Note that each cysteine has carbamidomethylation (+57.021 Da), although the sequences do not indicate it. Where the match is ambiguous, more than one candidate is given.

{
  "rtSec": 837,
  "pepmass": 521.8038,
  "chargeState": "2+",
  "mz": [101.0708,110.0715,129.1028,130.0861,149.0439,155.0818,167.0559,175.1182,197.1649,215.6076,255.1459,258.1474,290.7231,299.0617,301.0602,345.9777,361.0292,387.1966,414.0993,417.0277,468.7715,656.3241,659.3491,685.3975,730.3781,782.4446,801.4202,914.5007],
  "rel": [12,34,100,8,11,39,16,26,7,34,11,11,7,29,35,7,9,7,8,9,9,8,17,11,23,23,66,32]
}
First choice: KLAAAENAVR [0.99]
Modified residues: none
Elemental formula: C44H79N15O14
Monoisotopic mass: 1041.5931 Da
Mass error: -0.0 ppm
Matched intensity: 27%
Protein match: Universal stress protein Rv2028c (Rv2028c, P9WFD9)
Location: 60-69
Order not fixed by the main ion series: A5-V9
Labelled peaks: y1 (175.1182), y6 (659.3491), y7 (730.3781), y8 (801.4202), y9 (914.5007)

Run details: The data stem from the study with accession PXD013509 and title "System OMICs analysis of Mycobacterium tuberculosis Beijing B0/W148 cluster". The sample comes from Mycobacterium tuberculosis. The sample: material: cells; medium: Middlebrook 7H9 with OADC; extract: whole-cell lysate, in-gel trypsin digest. Proteolysis: trypsin. What were the spectra measured on? Q Exactive.